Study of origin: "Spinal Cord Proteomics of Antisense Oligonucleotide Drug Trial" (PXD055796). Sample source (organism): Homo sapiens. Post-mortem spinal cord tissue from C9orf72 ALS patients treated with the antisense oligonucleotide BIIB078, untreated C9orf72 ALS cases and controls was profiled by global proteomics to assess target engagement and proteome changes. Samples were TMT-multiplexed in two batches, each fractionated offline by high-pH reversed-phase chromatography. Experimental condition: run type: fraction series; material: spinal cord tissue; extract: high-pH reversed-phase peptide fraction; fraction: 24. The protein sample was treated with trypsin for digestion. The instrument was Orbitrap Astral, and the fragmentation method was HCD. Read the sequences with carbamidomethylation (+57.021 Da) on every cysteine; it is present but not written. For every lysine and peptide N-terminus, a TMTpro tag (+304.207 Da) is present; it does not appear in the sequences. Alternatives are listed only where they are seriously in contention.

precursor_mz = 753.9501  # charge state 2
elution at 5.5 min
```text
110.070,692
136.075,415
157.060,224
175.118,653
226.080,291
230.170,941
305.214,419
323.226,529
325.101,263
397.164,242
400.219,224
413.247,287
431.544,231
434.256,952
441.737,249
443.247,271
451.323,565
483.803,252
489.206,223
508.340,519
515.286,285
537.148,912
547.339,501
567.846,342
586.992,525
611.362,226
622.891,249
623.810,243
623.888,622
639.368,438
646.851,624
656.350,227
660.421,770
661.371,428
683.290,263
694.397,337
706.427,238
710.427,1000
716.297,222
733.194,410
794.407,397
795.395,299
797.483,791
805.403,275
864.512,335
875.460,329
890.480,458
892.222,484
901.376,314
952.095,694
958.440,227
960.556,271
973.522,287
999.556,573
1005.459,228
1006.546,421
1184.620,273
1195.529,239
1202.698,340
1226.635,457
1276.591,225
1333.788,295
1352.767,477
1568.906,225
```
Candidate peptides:
- EILHAMGK - 99%
Modified residues: only the fixed ones
Elemental formula: C55[13C]14H117N13[15N]4O17S
Calculated mass: 1505.8885 Da
Share of listed intensity explained: 28%
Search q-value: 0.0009
Protein's organism: Homo sapiens
Residues the ladder does not order: A5-M6
Interpreted peaks: Imm-H (110.07); whole tag (305.21); int. HAMG (397.16); b_1 (434.26); y_1 (451.32); y_2 (508.34); b_2 (547.34); b_3 (660.42); y_4 (710.43); b_4 (797.48); y_6 (960.56); b_6 (999.56)